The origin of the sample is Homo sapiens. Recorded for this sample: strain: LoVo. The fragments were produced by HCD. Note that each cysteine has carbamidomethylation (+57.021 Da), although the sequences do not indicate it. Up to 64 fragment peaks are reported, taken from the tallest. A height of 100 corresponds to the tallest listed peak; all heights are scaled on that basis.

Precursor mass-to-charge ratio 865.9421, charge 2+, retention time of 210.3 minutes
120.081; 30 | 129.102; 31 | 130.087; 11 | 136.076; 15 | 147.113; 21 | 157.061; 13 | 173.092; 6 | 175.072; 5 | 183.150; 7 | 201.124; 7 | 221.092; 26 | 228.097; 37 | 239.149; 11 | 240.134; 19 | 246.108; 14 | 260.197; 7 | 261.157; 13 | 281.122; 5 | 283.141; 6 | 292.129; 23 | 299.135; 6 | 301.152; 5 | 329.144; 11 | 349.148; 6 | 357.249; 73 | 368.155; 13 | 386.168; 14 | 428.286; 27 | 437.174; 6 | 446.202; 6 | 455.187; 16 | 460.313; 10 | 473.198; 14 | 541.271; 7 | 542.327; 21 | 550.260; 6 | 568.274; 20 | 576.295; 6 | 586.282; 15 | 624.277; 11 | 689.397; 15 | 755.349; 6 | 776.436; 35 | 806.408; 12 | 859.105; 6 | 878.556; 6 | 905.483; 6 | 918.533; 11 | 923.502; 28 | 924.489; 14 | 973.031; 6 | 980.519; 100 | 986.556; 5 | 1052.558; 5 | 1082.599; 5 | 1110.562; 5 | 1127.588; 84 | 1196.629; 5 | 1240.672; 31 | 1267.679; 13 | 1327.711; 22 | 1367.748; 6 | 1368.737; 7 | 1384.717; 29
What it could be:
#1 SSATGSLFGFSFNAPLK (99%)
Cleavages seen: 15 of 16
Observed mass: 1729.870 Da
Peaks accounted for: 120.081 is F immonium, 129.102 is y1-H2O, 130.087 is y1-NH3, 147.113 is y1, 157.061 is b2-H2O, 173.092 is int AT, 175.072 is b2, 201.124 is int SL, 228.097 is b3-H2O, 246.108 is b3, 260.197 is y2, 283.141 is int NAP, 292.129 is int GFS, 329.144 is b4-H2O, 349.148 is int SFN, 357.249 is y3, 386.168 is b5-H2O, 428.286 is y4, 473.198 is b6-H2O, 542.327 is y5, 586.282 is b7-H2O, 689.397 is y6, 776.436 is y7, 905.483 is y8-H2O, 923.502 is y8, 980.519 is y9, 1110.562 is y10-NH3, 1127.588 is y10, 1240.672 is y11, 1327.711 is y12, 1384.717 is y13